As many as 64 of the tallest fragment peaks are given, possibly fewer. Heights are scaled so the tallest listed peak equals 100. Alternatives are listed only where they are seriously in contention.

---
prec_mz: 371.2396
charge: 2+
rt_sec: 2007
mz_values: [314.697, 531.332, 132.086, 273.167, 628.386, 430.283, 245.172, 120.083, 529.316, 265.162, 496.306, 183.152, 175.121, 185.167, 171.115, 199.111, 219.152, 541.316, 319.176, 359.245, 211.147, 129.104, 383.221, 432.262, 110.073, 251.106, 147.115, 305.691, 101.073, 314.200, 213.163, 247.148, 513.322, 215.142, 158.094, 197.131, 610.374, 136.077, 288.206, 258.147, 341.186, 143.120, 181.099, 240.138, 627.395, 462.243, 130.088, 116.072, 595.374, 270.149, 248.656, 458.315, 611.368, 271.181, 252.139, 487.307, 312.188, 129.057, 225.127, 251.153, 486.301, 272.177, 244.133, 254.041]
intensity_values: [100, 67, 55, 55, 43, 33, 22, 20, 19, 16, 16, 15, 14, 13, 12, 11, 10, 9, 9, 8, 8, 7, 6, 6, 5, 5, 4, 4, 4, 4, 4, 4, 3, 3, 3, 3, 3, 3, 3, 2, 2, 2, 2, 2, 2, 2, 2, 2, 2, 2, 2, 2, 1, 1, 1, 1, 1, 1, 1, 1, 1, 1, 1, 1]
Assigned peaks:
m/z 175.121: y1 +R
m/z 288.206: y2 +I
m/z 359.245: y3 +A
m/z 430.283: y4 +A
m/z 531.332: y5 +T
m/z 628.386: y6 +P
m/z 314.697: y6^2
m/z 211.147: b2 +IP
m/z 158.094: y1-17
m/z 271.181: y2-17
m/z 513.322: y5-18
m/z 610.374: y6-18
m/z 305.691: y6-18^2
m/z 183.152: a2
m/z 171.115: internal PT-28
m/z 181.099: internal PT-18
m/z 199.111: internal PT
m/z 244.133: internal TAA
m/z 252.139: internal PTA-18
m/z 270.149: internal PTA
m/z 341.186: internal PTAA
What it could be: {"IPTAAIR": "99%"}
Mods: none
Molecular formula: C33H60N10O9
Cleavages seen: 6 of 6
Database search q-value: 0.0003
Protein: Transporter (RAK27_06605, A0AAW9JUR0)
Location: 315-321
Organism: Carnobacterium maltaromaticum
Measured neutral mass: 740.465 Da
Stretches of unproven order: none

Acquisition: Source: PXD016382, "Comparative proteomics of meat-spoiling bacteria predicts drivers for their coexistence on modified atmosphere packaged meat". Sample conditions: material: bacterial cells; medium: meat simulation medium; time: exponential growth phase. Digested with trypsin. Note that the data were acquired on Q Exactive HF-X with HCD fragmentation.